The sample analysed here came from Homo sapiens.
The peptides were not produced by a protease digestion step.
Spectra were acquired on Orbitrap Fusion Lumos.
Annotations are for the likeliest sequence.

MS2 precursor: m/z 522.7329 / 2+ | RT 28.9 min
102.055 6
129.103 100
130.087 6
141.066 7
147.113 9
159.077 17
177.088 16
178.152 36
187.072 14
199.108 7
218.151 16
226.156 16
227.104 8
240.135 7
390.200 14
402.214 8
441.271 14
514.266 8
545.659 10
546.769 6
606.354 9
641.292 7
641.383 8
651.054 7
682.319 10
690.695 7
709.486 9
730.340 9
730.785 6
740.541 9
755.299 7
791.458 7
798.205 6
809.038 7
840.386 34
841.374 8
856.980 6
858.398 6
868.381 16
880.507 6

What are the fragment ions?
y2 at 177.088, y5 at 514.266, y7 at 730.340, y8 at 858.398, b2 at 187.072, b7 at 755.299, b8 at 868.381, y8-H2O at 840.386, y8-NH3 at 841.374, a2 at 159.077, immonium E at 102.055

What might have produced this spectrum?
GEQESHSLSA
How sure: almost certain, 99%

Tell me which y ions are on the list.
y2, y5, y7 and y8.